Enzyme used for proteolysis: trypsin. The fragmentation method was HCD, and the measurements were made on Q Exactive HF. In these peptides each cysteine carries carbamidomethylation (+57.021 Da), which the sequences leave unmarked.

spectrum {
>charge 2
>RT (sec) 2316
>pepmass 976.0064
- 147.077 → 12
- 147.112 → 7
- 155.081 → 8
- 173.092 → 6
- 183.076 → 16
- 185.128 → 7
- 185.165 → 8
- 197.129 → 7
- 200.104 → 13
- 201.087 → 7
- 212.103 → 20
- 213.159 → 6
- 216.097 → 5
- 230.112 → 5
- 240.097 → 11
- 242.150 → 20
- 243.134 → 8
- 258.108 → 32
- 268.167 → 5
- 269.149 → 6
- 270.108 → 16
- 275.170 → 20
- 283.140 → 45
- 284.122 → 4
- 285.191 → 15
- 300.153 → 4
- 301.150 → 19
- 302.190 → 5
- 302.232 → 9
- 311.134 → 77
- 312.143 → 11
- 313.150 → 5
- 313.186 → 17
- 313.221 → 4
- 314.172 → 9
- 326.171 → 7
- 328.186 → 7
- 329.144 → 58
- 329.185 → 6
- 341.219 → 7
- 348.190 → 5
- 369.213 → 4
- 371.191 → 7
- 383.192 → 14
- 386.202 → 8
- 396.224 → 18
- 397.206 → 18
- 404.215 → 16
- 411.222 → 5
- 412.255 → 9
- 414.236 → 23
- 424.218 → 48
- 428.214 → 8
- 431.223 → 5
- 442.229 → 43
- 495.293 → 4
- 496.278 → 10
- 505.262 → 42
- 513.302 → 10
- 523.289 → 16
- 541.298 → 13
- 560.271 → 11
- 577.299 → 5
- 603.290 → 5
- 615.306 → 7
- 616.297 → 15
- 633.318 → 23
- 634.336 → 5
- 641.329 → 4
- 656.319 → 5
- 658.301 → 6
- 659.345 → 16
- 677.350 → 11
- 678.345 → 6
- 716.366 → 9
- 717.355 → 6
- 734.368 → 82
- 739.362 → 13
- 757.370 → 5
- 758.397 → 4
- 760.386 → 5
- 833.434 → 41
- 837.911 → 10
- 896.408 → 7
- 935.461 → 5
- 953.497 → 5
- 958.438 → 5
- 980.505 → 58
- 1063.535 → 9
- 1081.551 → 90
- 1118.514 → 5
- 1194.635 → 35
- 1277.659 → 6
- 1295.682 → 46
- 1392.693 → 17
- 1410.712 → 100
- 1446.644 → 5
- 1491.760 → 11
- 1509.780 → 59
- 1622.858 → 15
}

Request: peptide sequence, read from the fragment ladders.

Precursor record: m/z 976.0064 | charge 2+ | neutral mass 1949.998 Da.

y series, read from the C-terminus, starting from water plus a proton (19.018):
y1 147.112: +128.094 = K
y 275.170: +128.058 = possibly Q, or A + G
y 404.215: +129.045 = E
y 505.262: +101.047 = T
y 633.318: +128.056 = Q
y 734.368: +101.050 = T
y 833.434: +99.066 = V
y 980.505: +147.071 = F
y 1081.551: +101.046 = T
y 1194.635: +113.084 = L/I
y 1295.682: +101.047 = T
y 1410.712: +115.030 = D
y 1509.780: +99.068 = V
y 1622.858: +113.078 = L/I
End of the y ladder to MH+: 328.15 = unidentified residues

b ladder (N-terminus first), start = proton (1.007):
b2 201.087: +200.080 = possibly A + E
b3 258.108: +57.021 = G
b4 329.144: +71.036 = A
b5 442.229: +113.085 = L/I
b6 541.298: +99.069 = V
b7 656.319: +115.021 = D
b8 757.370: +101.051 = T

So far the sequence reads (200.080 Da)GALVDTLTFVTQTE(128.058 Da)K, with masses in place of the unread parts. I and L are not distinguished.

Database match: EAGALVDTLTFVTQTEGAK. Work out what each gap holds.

- EA: calculated 200.080, observed 200.080
- GA: calculated 128.059, observed 128.058
The whole peptide comes to 1949.995 Da, against 1949.998 measured.

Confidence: confident
Marked peaks: y1 147.11 | a2 173.09 | b2-H2O 183.08 | int AL 185.13 | int LV-CO 185.17 | int AGA 200.10 | b2 201.09 | int LV 213.16 | a3 230.11 | b3-H2O 240.10 | int GAL 242.15 | b3 258.11 | y3 275.17 | a4 301.15 | b4-H2O 311.13 | int AGAL 313.19 | int LVD 328.19 | b4 329.14 | int GALV 341.22 | int TFV 348.19 | y4-H2O 386.20 | y4 404.22 | a5 414.24 | b5-H2O 424.22 | b5 442.23 | y5 505.26 | a6 513.30 | b6-H2O 523.29 | b6 541.30 | y6-H2O 615.31 | y6-NH3 616.30 | y6 633.32 | b7 656.32 | y7 734.37 | b8-H2O 739.36 | b8 757.37 | y8 833.43 | b10-H2O 953.50 | y9 980.51 | y10-H2O 1063.54 | y10 1081.55 | y11 1194.64 | y12 1295.68 | y13-H2O 1392.69 | y13 1410.71 | y14-H2O 1491.76 | y14 1509.78 | y15 1622.86